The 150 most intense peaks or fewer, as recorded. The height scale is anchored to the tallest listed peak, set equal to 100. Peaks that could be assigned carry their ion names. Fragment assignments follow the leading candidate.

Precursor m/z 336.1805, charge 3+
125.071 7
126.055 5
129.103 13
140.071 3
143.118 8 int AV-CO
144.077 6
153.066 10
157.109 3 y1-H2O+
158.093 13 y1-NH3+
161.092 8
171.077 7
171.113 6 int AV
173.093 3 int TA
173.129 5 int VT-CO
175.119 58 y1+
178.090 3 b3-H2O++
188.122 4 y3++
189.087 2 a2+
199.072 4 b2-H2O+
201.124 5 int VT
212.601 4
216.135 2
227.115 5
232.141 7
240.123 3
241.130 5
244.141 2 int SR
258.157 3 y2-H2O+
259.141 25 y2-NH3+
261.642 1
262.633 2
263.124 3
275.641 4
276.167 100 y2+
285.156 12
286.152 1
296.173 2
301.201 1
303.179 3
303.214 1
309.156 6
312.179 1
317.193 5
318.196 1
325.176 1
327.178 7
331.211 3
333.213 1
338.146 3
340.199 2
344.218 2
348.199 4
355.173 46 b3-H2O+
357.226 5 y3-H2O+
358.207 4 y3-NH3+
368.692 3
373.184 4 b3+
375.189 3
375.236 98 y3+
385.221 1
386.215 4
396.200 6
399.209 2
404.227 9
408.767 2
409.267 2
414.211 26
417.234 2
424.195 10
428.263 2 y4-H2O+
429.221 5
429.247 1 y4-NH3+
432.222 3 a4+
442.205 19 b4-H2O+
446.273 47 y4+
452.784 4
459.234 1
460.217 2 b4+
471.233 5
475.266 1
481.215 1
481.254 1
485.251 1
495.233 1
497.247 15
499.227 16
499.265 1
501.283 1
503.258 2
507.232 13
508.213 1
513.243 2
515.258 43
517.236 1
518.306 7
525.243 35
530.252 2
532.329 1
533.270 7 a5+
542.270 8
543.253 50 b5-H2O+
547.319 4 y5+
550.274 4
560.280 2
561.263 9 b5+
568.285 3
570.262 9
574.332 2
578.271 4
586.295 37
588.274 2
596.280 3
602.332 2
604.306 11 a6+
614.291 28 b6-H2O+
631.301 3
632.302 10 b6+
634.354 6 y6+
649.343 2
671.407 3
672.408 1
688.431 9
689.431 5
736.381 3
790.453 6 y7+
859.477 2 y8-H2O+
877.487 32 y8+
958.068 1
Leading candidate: ESRSTAVTR
ID confidence: very high, 99%
Modifications: none | Theoretical neutral mass: 1005.5203 Da | Precursor error: -0.6 ppm | Cleavages seen: 8 of 8 | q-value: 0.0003 | From protein: Polyhomeotic-like protein 3 (PHC3, Q8NDX5) | Protein positions: 276-284 | Measured neutral mass: 1005.520 Da

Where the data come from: The sample material stems from Homo sapiens. Conditions of this sample: material: lung tumor tissue; clinical group: non-small cell lung carcinoma; extract: MHC class I immunoprecipitation (W6/32), eluted peptides. Was there a digestion step? No, the peptides were measured without protease treatment. The peptides were measured on orbitrap.